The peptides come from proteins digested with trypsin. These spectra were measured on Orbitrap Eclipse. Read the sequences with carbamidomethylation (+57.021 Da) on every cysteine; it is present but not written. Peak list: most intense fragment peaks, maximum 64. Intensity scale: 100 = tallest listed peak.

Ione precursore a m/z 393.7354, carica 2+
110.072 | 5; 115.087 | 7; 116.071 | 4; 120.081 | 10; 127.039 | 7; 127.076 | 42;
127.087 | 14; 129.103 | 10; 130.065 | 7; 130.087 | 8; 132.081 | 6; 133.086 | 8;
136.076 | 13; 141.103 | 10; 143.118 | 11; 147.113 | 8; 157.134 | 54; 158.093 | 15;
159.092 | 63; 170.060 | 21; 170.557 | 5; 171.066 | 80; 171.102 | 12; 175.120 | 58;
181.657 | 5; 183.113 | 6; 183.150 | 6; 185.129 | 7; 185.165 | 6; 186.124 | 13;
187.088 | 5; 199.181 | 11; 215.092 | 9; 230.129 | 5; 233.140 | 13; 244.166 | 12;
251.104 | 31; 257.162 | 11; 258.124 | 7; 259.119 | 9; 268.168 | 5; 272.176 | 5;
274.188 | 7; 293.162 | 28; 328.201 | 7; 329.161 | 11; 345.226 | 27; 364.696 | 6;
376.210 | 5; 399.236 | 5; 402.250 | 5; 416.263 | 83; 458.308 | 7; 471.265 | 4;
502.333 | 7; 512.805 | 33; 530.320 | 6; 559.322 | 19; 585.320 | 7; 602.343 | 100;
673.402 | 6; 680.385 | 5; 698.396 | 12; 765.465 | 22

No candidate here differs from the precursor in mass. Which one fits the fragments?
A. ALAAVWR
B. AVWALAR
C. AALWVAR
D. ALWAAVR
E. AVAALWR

It's D: ALWAAVR.

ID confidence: 99%
Peak identities: 157.13 is a2; 158.09 is y1-NH3; 159.09 is Imm-W; 175.12 is y1; 185.13 is b2; 230.13 is int(WA-CO); 257.16 is y2-NH3; 258.12 is int(WA); 274.19 is y2; 293.16 is y5-NH3 2+; 328.20 is y3-NH3; 329.16 is int(WAA); 345.23 is y3; 399.24 is y4-NH3; 416.26 is y4; 585.32 is y5-NH3; 602.34 is y5; 698.40 is y6-NH3